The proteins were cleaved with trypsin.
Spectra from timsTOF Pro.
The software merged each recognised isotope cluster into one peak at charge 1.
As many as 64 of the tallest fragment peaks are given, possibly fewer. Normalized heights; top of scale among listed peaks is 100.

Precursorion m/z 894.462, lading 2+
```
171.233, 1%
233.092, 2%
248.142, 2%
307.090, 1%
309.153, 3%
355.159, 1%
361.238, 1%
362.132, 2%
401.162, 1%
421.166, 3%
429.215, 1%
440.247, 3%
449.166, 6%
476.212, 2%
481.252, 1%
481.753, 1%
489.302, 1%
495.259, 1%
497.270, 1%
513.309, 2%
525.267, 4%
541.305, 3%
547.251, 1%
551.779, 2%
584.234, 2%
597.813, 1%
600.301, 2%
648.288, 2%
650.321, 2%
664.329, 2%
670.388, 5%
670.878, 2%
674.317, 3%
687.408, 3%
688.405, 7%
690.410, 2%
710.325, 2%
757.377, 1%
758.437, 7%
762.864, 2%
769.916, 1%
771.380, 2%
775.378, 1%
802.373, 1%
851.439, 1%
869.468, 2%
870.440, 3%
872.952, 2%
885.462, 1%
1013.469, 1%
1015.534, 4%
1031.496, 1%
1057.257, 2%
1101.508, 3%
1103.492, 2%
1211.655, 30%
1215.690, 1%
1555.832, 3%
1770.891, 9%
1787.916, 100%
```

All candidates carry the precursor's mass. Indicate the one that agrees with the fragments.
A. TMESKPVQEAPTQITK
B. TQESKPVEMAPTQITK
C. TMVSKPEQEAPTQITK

A = TMESKPVQEAPTQITK. The b and y ions that match come to 14 for A, 6 for B and 9 for C.

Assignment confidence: 99%
Marked peaks: 361.238 -> y3; 489.302 -> y4; 687.408 -> y6; 758.437 -> y7; 1015.534 -> y9; 1211.655 -> y11; 670.388 -> y12++; 1555.832 -> y14; 233.092 -> b2; 362.132 -> b3; 449.166 -> b4; 674.317 -> b6; 1101.508 -> b10; 650.321 -> b12++; 869.468 -> y8-H2O; 870.440 -> y8-NH3; 597.813 -> y11-NH3++; 769.916 -> y14-NH3++; 1013.469 -> b9-NH3; 885.462 -> precursor-H2O++; 1787.916 -> precursor; 440.247 -> int. PTQI; 476.212 -> int. MESK; 525.267 -> int. PVQEA